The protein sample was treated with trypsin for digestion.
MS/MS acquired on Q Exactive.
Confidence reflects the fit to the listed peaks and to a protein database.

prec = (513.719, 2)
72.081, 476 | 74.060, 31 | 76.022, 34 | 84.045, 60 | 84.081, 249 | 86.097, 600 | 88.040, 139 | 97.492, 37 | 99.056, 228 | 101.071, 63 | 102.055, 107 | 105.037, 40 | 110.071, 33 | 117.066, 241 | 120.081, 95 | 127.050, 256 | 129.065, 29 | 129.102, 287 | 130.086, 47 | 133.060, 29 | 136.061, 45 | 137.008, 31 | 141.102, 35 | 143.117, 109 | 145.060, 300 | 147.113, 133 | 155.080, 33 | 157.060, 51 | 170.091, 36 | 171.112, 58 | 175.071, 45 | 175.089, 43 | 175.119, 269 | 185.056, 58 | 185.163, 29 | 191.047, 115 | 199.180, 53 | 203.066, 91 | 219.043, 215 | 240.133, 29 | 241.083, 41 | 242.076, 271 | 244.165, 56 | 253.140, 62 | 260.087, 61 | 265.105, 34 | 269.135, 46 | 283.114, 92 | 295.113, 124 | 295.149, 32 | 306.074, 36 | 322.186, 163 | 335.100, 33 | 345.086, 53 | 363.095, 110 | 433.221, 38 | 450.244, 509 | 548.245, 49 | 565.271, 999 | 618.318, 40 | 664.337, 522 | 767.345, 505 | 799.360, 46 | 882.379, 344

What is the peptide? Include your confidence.
1) GSDCVDQFR	very high

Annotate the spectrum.
imm. V 72.081; imm. Q-NH3 84.045; imm. D 88.040; imm. Q 101.071; a2 117.066; imm. F 120.081; b2-H2O 127.050; b2 145.060; internal SD-CO 175.071; y1 175.119; internal SD-H2O 185.056; internal DC-CO 191.047; internal SD 203.066; internal DC 219.043; b3-H2O 242.076; b3 260.087; internal SDC 306.074; y2 322.186; a4 335.100; b4-H2O 345.086; b4 363.095; y3-NH3 433.221; y3 450.244; y4-NH3 548.245; y4 565.271; y5 664.337; y6 767.345; y7 882.379

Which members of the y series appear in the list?
y1, y2, y3, y4, y5, y6 and y7.

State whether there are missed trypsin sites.
Count: 0.